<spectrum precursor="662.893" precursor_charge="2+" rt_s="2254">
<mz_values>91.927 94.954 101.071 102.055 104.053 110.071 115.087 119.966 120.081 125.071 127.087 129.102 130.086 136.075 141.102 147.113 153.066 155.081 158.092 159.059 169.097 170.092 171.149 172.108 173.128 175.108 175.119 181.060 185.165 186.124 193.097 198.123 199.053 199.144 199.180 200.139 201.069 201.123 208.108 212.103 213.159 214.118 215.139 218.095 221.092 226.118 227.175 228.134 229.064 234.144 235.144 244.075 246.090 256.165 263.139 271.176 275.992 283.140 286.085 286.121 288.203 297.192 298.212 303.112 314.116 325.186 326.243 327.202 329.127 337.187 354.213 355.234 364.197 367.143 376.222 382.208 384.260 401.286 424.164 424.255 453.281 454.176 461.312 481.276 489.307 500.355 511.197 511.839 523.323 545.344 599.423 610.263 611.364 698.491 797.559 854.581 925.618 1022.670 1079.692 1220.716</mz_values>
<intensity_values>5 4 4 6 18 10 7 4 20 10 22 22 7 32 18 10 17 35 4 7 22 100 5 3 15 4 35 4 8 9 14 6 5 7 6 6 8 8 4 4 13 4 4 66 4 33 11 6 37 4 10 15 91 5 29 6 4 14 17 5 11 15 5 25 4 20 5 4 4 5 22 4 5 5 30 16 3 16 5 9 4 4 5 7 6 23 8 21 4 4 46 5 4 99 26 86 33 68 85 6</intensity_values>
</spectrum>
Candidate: NMGPAGVVVVIVR[Methyl] [25%]; or another sequence or form [75%]
Fragment ions:
104.053  M immonium
127.087  internal GP-CO
141.102  internal PA-CO
155.081  internal GP
169.097  internal PA
171.149  internal VV-CO
172.108  y1-NH3
185.165  internal VI-CO
199.144  internal VV
213.159  internal VI
218.095  a2
226.118  internal GPA
228.134  internal AGV
229.064  b2-NH3
246.090  b2
256.165  internal GVV
271.176  y2-NH3
283.140  internal GPAG
286.085  b3-NH3
286.121  internal MGP
288.203  y2
298.212  internal VVV
303.112  b3
325.186  internal PAGV
327.202  internal AGVV
355.234  internal GVVV
384.260  y3-NH3
401.286  y3
424.255  internal PAGVV
454.176  b5-NH3
500.355  y4
511.197  b6-NH3
511.839  y10^2
523.323  internal PAGVVV
599.423  y5
610.263  b7-NH3
698.491  y6
797.559  y7
854.581  y8
925.618  y9
1022.670  y10
1079.692  y11

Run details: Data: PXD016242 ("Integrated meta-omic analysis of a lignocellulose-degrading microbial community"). Protein cleavage by trypsin. Recorded with HCD fragmentation (instrument: Q Exactive).